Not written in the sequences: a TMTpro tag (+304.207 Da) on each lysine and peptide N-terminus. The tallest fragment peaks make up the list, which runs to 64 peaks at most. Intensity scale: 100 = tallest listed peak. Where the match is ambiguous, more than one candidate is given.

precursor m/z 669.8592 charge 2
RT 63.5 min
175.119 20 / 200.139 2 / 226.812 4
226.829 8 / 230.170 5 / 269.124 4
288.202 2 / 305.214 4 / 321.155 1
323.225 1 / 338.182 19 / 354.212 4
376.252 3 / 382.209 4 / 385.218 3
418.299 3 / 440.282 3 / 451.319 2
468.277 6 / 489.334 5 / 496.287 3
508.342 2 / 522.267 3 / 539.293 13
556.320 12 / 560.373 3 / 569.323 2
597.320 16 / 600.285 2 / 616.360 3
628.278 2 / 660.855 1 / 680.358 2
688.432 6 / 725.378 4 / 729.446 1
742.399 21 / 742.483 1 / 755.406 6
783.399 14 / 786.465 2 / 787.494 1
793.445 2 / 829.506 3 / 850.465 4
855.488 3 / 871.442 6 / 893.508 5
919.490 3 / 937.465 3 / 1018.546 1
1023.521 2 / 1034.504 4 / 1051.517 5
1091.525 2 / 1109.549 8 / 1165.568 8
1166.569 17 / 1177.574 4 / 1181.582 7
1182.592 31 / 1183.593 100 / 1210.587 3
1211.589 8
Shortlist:
1. YEWPGNIR (prob. 99%)
Mods: only the fixed ones
Theoretical neutral mass: 1337.7053 Da
Precursor mass error: -1.1 ppm
Backbone bonds with an ion: 6 of 7
Protein: Sigma-54-dependent Fis family transcriptional regulator (B9G79_04040, A0A1Z3N5Q3)
Position in protein: 246-253
Observed mass: 1337.704 Da
Identified fragments: 175.12: y1; 269.12: internal PGN; 288.20: y2; 305.21: intact tag; 382.21: internal PGNI; 385.22: y3-NH3; 440.28: a1; 468.28: b1; 539.29: y5-NH3; 556.32: y5; 569.32: a2; 597.32: b2; 660.86: parent-H2O²⁺; 725.38: y6-NH3; 742.40: y6; 755.41: a3; 783.40: b3; 871.44: y7; 937.47: b5; 1023.52: a6; 1051.52: b6

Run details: The sample derives from Bdellovibrio bacteriovorus HD100. The sample: strain: HD100 and K-12 MG1655; material: cell pellet; genotype: wild type; medium: Ca/HEPES buffer. Cleaved with trypsin. The mass spectrometer used for acquisition was Orbitrap Fusion Lumos.